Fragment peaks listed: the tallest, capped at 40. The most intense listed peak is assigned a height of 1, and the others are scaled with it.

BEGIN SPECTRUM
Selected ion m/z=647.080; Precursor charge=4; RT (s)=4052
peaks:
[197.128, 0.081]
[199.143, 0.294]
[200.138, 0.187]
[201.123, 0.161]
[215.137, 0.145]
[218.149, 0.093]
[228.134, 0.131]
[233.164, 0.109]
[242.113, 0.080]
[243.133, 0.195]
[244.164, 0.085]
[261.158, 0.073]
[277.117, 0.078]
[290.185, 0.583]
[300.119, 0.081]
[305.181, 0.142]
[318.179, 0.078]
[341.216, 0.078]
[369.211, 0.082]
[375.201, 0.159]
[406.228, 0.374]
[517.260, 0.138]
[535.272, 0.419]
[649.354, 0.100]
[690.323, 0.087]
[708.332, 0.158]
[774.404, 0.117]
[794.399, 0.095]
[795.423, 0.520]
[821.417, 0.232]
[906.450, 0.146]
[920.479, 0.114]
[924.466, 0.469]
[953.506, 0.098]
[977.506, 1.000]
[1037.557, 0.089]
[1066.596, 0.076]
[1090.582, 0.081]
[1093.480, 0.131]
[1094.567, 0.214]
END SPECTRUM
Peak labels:
218.149 y2 +AK
305.181 y3 +S
406.228 y4 +T
535.272 y5 +E
795.423 y7 +FL
924.466 y8 +E
1037.557 y9 +I
1094.567 y10 +G
199.143 b2 +VV
200.138 y2-H2O
201.123 y2-NH3
517.260 y5-H2O
906.450 y8-H2O
369.211 b4-H2O
215.137 internal IE-CO
233.164 internal FL-CO
243.133 internal IE
261.158 internal FL
277.117 internal EF
Likeliest peptide: VVSTEQGKEFADSLGIEFLETSAK
Probability correct: 0.90
Protein: Uncharacterized protein (PTTT1_LOCUS22837, A0A8J9S6A1); Observed mass: 2584.291 Da; Order not shown by the fragments: S3-L14, F18-L19, A23-K24

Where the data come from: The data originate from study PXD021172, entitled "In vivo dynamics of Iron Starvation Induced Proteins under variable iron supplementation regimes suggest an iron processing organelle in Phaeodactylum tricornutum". Organism of origin: Phaeodactylum tricornutum. Sample details: material: cells. Digestion protease: trypsin. The peptides were measured on Q Exactive Plus.